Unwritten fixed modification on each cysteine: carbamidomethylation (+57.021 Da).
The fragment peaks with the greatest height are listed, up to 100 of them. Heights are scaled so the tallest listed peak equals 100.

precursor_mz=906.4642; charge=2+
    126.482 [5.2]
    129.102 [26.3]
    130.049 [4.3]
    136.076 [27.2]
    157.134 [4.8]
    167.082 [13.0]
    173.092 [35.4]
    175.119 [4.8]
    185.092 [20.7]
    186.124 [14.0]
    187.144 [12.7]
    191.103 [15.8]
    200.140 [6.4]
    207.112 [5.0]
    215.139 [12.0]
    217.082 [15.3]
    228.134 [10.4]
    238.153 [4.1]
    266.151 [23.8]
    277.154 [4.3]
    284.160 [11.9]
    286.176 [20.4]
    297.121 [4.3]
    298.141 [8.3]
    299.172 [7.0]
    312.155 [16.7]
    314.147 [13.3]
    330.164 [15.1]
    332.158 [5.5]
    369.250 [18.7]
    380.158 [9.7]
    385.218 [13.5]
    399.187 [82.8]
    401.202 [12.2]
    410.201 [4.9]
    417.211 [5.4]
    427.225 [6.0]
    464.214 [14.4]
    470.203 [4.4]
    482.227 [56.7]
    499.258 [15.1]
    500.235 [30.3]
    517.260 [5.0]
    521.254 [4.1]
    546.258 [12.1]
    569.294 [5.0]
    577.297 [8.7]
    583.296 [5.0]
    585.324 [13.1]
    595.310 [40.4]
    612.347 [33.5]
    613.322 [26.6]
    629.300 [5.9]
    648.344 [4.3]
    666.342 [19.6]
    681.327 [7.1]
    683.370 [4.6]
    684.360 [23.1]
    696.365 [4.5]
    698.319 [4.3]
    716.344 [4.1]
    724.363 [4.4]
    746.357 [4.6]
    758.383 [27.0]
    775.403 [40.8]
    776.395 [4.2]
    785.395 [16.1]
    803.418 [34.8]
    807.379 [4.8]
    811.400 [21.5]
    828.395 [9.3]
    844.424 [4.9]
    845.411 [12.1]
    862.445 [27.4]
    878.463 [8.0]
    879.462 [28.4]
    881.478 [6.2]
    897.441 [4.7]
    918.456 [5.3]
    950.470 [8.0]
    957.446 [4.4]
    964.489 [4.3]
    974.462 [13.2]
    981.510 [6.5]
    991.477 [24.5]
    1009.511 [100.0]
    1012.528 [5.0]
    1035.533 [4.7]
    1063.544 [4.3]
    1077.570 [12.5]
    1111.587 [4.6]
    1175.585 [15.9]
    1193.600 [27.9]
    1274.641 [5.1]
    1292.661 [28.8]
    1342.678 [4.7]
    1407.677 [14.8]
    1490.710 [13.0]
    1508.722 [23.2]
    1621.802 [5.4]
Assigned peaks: 191.103 -> y2 +AT; 803.418 -> y8; 950.470 -> y9 +F; 186.124 -> b2 +GK; 385.218 -> b4 +QA; 499.258 -> b5 +N; 612.347 -> b6 +L; 775.403 -> b7 +Y; 862.445 -> b8 +S; 1009.511 -> b9 +F; 1193.600 -> b11 +PS; 1292.661 -> b12 +V; 1407.677 -> b13 +D; 1508.722 -> b14 +T; 1621.802 -> b15 +L; 811.400 -> b15++; 173.092 -> y2-H2O; 286.176 -> y3-H2O; 785.395 -> y8-H2O; 482.227 -> b5-NH3; 595.310 -> b6-NH3; 758.383 -> b7-NH3; 844.424 -> b8-H2O; 845.411 -> b8-NH3; 1175.585 -> b11-H2O; 1274.641 -> b12-H2O; 1490.710 -> b14-H2O; 746.357 -> b14-NH3++; 981.510 -> a9; 897.441 -> parent-H2O++; 167.082 -> int. PS-H2O; 185.092 -> int. PS; 187.144 -> int. TL-CO; 200.140 -> int. NL-CO; 215.139 -> int. TL; 217.082 -> int. DT; 228.134 -> int. NL; 266.151 -> int. PSV-H2O; 277.154 -> int. LY; 284.160 -> int. PSV; 299.172 -> int. ANL; 312.155 -> int. DTL-H2O; 314.147 -> int. QAN; 330.164 -> int. DTL; 332.158 -> int. SFP; 399.187 -> int. PSVD; 401.202 -> int. DTLA; 427.225 -> int. QANL; 500.235 -> int. PSVDT; 613.322 -> int. PSVDTL; 136.076 -> immonium Y
Potential peptides:
1) GKQANLYSFPSVDTLAT - very strong, 99%
Chemical formula: C81H126N20O27
Error: +2.1 ppm
Cleavages seen: 12 of 16
Precursor neutral mass: 1810.914 Da
Peptide ends: one end was not made by the enzyme
Order not fixed by the main ion series: G1-K2, Q3-A4, P10-S11, A16-T17

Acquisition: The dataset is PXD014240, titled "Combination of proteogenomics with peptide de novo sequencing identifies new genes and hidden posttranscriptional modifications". This sample is of Sordaria macrospora origin. The peptides result from digestion with trypsin.